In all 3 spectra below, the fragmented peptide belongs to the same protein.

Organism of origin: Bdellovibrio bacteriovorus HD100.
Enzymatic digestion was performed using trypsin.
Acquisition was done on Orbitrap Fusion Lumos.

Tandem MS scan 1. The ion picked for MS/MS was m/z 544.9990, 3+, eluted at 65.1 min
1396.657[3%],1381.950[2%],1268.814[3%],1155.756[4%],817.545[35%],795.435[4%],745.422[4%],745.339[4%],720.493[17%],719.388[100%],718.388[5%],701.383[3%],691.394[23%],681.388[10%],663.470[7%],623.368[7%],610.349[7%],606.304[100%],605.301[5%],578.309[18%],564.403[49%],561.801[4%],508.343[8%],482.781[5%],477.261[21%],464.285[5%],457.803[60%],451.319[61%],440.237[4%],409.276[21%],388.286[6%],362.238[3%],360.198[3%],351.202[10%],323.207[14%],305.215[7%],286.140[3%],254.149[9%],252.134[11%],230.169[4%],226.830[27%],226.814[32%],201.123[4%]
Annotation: 252.134 (int. PPG), 254.149 (int. PGV), 305.215 (cleaved tag), 351.202 (int. PPGV), 362.238 (b1+), 409.276 (y5++), 451.319 (y1+), 457.803 (y6++), 464.285 (int. PPGVI), 477.261 (b2+), 564.403 (y2+), 578.309 (a3+), 606.304 (b3+), 663.470 (y3+), 691.394 (a4+), 701.383 (b4-H2O+), 719.388 (b4+), 720.493 (y4+), 817.545 (y5+)
Best match: [+304.2071]-GDELPPGVIK[+304.2071] [99%]

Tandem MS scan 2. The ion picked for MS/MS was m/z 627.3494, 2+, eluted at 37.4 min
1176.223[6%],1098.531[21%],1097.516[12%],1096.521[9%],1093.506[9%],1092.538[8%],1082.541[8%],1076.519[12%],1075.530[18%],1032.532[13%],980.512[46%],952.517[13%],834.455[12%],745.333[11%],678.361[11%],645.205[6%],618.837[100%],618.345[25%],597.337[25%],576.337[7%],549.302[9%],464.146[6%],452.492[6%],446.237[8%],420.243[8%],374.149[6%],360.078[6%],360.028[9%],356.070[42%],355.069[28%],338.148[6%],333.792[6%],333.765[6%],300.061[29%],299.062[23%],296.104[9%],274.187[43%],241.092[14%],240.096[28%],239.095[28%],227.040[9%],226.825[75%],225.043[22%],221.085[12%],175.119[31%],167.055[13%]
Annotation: 175.119 (y1+), 274.187 (y2+), 420.243 (b1+), 576.337 (b2+), 618.345 (precursor-H2O++), 618.837 (precursor-NH3++), 678.361 (y6+), 834.455 (y7+), 952.517 (a6+), 980.512 (b6+)
Best match: [+304.2071]-DRAGFEVR [85%]

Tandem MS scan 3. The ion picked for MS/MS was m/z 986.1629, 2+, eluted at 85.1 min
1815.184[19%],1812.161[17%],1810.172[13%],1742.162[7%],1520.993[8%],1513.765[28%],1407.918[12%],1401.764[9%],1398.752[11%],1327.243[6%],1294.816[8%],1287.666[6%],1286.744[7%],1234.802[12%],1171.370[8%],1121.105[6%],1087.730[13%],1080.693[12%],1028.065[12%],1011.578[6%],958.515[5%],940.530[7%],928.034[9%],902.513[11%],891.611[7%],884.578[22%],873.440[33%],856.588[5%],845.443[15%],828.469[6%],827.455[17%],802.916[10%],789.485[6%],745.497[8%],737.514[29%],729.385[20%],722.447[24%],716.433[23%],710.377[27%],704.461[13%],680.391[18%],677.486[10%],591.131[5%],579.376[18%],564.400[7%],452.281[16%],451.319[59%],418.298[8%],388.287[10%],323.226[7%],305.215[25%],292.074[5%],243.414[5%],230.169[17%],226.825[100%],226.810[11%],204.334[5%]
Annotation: 305.215 (cleaved tag), 451.319 (y1+), 564.400 (y2+), 677.486 (y3+), 704.461 (b7++), 737.514 (b1+), 856.588 (a2+), 884.578 (b2+), 891.611 (y5+), 1080.693 (b4+), 1087.730 (y7+), 1234.802 (y8+), 1294.816 (b6+), 1407.918 (b7+), 1520.993 (b8+)
Best match: [+304.2071]-K[+304.2071]FPVTILLK[+304.2071] [99%]

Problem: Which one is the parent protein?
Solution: DNA-directed RNA polymerase subunit beta (rpoB, Q6MJ09).

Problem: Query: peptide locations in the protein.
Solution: KFPVTILLK (221-229), DRAGFEVR (564-571), GDELPPGVIK (1080-1089).

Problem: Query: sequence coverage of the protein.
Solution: 27 of 1412 amino acid residues (2%).